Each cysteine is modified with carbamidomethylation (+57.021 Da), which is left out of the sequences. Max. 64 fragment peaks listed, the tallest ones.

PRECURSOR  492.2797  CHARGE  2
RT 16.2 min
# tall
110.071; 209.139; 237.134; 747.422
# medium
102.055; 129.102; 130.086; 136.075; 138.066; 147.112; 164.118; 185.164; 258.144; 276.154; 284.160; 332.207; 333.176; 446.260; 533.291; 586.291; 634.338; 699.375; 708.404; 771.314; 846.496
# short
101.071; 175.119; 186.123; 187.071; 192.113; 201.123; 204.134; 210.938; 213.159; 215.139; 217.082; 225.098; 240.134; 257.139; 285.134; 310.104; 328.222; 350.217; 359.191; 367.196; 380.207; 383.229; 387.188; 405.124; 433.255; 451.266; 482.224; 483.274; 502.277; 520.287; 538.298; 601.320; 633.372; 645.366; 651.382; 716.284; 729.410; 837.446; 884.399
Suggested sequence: HVLTSLGEK - confident
Formula: C43H74N12O14 | Calculated mass: 982.5447 Da | Share of listed intensity explained: 82% | Backbone bonds with an ion: 8 of 8 | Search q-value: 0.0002 | Precursor neutral mass: 982.545 Da | Residues whose order the peaks leave open: none
Ion assignments: {"y1+": 147.112, "y2+": 276.154, "y3+": 333.176, "y4+": 446.260, "y5+": 533.291, "y6+": 634.338, "y7+": 747.422, "y8+": 846.496, "b2+": 237.134, "b3+": 350.217, "b4+": 451.266, "b5+": 538.298, "b6+": 651.382, "b7+": 708.404, "b8+": 837.446, "y1-H2O+": 129.102, "y1-NH3+": 130.086, "y2-H2O+": 258.144, "y7-H2O+": 729.410, "b3-H2O+": 332.207, "b4-H2O+": 433.255, "b5-H2O+": 520.287, "b6-H2O+": 633.372, "a2+": 209.139, "precursor-H2O++": 483.274, "internal VL-CO": 185.164, "internal GE": 187.071, "internal SL": 201.123, "internal VL": 213.159, "internal LT": 215.139, "internal TSLG": 359.191, "internal SLGE": 387.188, "E immonium": 102.055, "H immonium": 110.071}

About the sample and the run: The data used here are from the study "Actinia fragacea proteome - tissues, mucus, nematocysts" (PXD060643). The sample comes from Actinia fragacea. Recorded for this sample: extract: SDT buffer protein extract, trypsin digest. The protease here was trypsin. Data were collected on Q Exactive HF.